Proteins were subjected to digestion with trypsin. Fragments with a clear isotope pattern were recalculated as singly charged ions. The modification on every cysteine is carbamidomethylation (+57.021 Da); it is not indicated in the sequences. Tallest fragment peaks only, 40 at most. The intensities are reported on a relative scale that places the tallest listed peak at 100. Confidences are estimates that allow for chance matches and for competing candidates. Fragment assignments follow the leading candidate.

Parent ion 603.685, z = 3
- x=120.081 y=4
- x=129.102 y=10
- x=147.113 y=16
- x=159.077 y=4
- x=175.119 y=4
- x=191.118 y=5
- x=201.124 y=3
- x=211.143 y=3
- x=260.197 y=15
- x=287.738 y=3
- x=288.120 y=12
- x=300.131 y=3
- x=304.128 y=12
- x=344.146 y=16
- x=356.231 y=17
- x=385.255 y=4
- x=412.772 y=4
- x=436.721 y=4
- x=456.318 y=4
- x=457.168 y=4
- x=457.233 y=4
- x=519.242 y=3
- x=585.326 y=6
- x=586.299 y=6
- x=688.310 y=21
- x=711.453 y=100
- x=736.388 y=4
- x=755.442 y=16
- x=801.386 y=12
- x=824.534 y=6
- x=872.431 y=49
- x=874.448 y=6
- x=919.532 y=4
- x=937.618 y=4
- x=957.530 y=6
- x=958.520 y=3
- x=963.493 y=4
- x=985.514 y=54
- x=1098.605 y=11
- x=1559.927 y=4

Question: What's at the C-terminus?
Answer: It is arginine (R).

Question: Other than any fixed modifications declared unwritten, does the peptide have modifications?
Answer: No, there is none to report.

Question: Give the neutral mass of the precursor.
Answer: The m/z less the proton mass (1.00728), all multiplied by 3, is 1808.033 Da.

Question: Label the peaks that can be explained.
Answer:
  175.119 y1
  211.143 IP internal
  356.231 y6^2
  385.255 y3
  412.772 y7^2
  436.721 b7^2
  688.310 b5
  711.453 y6
  801.386 b6
  824.534 y7
  872.431 b7
  937.618 y8
  985.514 b8
  1098.605 b9

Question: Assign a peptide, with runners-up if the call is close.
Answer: RICEEIAIIPTKPLR (0.99)

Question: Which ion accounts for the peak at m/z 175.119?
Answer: m/z: 175.119 | Ion: y1 | Description: the last residue (R), charge 1+